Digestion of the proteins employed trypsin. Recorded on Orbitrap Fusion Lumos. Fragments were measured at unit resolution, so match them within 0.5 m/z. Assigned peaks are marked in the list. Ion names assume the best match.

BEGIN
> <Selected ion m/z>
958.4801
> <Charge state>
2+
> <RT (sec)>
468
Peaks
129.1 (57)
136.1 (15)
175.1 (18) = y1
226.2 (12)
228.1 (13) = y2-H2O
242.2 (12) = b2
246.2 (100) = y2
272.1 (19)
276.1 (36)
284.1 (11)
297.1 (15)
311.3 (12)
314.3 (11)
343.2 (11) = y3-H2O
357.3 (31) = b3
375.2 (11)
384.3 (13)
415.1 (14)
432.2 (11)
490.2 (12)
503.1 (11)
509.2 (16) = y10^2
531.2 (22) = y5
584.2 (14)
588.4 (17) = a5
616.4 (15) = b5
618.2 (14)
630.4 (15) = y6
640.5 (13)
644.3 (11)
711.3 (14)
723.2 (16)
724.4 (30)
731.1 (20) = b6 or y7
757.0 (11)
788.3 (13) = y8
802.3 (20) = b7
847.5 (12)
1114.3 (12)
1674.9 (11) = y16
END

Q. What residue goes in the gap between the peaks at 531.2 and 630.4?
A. The gap comes to 99.2. The residue that fits is valine (V), residue mass 99.1.

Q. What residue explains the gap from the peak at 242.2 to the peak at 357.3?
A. It works out to 115.1, which fits aspartate (D) (residue mass 115.0).

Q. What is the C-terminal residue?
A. The residue is arginine (R).

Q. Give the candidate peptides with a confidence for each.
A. IKDC[Carbamidomethyl]VDAPTQGTVLGDAR (0.99)

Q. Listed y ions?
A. y1, y2, y5, y6, y8, y10 and y16.

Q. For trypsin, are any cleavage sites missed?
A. Total missed: 1 (after K2).